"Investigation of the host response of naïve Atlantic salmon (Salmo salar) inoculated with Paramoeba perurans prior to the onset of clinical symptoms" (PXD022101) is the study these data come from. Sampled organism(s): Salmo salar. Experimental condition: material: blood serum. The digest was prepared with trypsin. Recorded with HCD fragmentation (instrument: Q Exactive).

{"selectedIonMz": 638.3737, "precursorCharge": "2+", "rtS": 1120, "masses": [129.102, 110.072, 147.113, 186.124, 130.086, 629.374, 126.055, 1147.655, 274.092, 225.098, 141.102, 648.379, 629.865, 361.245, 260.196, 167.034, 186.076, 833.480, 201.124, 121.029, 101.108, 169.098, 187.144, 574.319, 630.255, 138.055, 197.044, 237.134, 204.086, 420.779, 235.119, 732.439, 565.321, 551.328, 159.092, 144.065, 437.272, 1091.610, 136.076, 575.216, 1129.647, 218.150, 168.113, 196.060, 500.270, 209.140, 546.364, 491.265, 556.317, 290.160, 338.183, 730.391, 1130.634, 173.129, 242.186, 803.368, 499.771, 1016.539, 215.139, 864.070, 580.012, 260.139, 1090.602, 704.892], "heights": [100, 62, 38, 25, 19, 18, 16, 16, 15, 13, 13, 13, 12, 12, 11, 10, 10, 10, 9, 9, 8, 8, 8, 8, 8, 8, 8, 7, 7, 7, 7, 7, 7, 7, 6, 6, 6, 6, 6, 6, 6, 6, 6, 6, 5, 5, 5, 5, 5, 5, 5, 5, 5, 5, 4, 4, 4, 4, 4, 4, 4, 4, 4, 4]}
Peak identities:
mz,ion
101.108,a1
129.102,y1-H2O
130.086,y1-NH3
147.113,y1
159.092,Imm-W
168.113,b2-H2O
169.098,b2-NH3
186.124,b2
242.186,y2-H2O
260.196,y2
361.245,y3
499.771,b9-H2O++
500.270,b9-NH3++
546.364,y4
556.317,b10-H2O++
565.321,b10++
574.319,y10++
629.374,parent-H2O++
629.865,parent-NH3++
730.391,b7
732.439,y5
833.480,y6
1016.539,b9
1129.647,b10
1130.634,y10-NH3
1147.655,y10
Leading candidate: KGSGLTWK[Carbamidomethyl]TLK (90%)
Elemental formula: C58H98N16O16; Intensity explained: 52%; Neutral mass: 1274.733 Da